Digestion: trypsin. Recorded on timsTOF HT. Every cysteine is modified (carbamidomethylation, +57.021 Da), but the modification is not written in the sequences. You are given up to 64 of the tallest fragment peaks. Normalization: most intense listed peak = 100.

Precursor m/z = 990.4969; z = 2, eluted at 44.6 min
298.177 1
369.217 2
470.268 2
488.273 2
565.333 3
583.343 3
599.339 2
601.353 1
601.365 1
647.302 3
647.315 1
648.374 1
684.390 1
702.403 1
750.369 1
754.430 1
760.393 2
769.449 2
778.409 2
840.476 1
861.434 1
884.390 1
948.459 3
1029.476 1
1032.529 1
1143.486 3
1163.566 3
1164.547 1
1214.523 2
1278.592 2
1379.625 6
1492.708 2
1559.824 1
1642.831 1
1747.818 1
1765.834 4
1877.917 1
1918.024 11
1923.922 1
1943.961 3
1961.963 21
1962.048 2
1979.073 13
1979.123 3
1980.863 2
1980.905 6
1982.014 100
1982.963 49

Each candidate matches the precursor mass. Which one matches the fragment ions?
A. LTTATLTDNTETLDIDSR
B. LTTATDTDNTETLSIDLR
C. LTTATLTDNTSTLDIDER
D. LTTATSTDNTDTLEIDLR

The answer is C. Count of matched b and y ions: 10 for A, 3 for B, 13 for C and 3 for D.

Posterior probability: 0.99
Peaks accounted for: 647.302 y5; 760.393 y6; 861.434 y7; 948.459 y8; 1163.566 y10; 1278.592 y11; 1379.625 y12; 1492.708 y13; 1765.834 y16; 488.273 b5; 601.353 b6; 702.403 b7; 1032.529 b10; 1747.818 y16-18; 298.177 b3-18; 369.217 b4-18; 470.268 b5-18; 583.343 b6-18; 684.390 b7-18